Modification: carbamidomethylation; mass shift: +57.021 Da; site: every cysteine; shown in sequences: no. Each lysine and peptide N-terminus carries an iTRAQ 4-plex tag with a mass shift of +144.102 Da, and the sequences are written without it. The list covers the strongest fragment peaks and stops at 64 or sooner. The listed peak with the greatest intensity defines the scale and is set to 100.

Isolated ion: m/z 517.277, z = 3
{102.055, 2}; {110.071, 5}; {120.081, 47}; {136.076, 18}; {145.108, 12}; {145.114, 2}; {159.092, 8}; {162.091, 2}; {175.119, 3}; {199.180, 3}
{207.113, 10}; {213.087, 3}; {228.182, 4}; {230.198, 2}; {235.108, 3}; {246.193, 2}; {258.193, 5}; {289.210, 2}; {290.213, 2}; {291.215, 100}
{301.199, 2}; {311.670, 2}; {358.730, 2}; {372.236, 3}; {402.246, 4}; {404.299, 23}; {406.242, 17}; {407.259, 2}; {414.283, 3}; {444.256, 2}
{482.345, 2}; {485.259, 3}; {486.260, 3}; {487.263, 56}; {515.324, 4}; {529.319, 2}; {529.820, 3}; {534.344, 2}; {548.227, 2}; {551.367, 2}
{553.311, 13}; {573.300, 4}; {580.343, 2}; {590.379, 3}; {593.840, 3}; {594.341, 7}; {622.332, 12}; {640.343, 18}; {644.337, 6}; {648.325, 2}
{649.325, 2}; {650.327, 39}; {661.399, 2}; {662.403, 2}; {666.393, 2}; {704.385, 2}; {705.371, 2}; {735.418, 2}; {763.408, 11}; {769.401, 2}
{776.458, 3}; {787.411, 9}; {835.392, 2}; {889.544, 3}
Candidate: LNDYIFSFDK
Reliability: 0.99
Calculated monoisotopic mass: 1548.8068 Da | Intensity explained: 73% | Protein match: Arginine--tRNA ligase, cytoplasmic (Rars1, Q9D0I9) | Position in protein: 513-522 | Taxon: Mus musculus | Measured neutral mass: 1548.809 Da | Residues the ladder does not order: none
Fragment annotation:
291.215: y1
487.263: b3
120.081: F immonium
650.327: b4
640.343: y4
136.076: Y immonium
406.242: y2
553.311: y3
145.108: whole tag
622.332: y4-H2O
763.408: b5
207.113: int FS-CO
787.411: y5
258.193: b1
372.236: b2
235.108: int FS
769.401: y5-H2O
735.418: a5
230.198: a1
311.670: y4-H2O²⁺

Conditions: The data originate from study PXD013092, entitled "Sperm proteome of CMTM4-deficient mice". The analysed material came from Mus musculus. Digestion: trypsin. MS instrument: Q Exactive.